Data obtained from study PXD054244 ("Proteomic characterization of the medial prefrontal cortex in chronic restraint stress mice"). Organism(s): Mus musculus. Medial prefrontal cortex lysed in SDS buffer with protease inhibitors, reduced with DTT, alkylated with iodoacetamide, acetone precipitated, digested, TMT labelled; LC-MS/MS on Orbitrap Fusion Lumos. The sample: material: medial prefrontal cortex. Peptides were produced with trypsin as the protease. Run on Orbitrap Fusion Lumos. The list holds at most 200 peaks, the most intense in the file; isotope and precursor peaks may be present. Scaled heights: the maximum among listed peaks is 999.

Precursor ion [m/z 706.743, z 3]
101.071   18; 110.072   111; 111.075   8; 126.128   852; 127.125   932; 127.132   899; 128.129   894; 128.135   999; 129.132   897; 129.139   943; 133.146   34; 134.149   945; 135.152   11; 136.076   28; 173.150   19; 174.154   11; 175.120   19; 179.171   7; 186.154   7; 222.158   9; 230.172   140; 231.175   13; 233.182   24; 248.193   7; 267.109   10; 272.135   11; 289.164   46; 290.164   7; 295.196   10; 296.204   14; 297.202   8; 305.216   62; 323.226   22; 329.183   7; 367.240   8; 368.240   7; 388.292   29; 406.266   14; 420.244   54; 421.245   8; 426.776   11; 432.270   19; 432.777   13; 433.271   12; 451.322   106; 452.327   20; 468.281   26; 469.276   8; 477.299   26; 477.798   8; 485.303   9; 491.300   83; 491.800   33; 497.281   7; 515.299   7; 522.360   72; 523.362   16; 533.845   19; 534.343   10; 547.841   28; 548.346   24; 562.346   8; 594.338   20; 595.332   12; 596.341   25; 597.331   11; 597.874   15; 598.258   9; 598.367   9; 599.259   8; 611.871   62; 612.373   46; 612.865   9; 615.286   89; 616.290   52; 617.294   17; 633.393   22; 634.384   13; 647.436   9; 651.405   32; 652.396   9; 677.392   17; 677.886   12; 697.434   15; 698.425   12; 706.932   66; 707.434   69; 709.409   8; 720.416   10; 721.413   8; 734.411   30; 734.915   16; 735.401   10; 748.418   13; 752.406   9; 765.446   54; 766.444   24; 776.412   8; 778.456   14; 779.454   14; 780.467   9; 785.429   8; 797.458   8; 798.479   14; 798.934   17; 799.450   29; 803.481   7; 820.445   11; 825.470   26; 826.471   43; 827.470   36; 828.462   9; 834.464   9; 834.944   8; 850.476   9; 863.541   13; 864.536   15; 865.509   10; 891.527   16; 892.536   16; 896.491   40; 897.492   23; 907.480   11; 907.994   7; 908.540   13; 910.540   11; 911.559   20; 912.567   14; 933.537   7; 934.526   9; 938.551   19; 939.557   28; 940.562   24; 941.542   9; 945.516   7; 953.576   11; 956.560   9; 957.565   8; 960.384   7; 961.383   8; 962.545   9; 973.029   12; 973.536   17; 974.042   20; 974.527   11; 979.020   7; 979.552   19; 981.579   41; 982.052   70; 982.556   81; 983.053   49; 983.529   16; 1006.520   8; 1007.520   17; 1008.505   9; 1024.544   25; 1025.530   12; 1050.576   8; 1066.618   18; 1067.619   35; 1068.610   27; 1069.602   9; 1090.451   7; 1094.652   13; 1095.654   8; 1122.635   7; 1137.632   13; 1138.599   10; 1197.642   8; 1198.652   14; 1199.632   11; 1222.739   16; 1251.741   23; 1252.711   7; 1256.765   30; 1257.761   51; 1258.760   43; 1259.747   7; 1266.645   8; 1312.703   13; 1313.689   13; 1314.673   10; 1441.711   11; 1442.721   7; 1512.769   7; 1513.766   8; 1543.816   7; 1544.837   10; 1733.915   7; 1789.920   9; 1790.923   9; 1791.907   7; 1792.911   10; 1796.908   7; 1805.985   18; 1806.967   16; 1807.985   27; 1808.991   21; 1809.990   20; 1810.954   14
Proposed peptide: [TMTpro]-DK[TMTpro]EIQMNEAK[TMTpro], 99%
Theoretical neutral mass: 2117.1972 Da
Explained intensity: 75%
Bonds covered: 9 of 9
Protein match: Autophagy-related protein 16-1 (Atg16l1, Q8C0J2)
Protein's organism: Mus musculus
Neutral mass: 2117.207 Da
Peaks accounted for:
mz,ion
451.32,y1
522.36,y2
651.41,y3
765.45,y4
896.49,y5
1024.54,y6
1137.63,y7
420.24,b1
426.78,b2++
491.30,b3++
547.84,b4++
1222.74,b5
611.87,b5++
677.39,b6++
734.41,b7++
798.93,b8++
633.39,y3-H2O
748.42,y4-NH3
1007.52,y6-NH3
101.07,immonium Q
305.22,cleaved tag
126.13,reporter ion
127.13,reporter ion
127.13,reporter ion
128.13,reporter ion
128.14,reporter ion
129.13,reporter ion
129.14,reporter ion
133.15,reporter ion
134.15,reporter ion
135.15,reporter ion
421.25,b1 isotope
452.33,y1 isotope
491.80,b3++ isotope
523.36,y2 isotope
548.35,b4++ isotope
612.37,b5++ isotope
734.92,b7++ isotope
766.44,y4 isotope
897.49,y5 isotope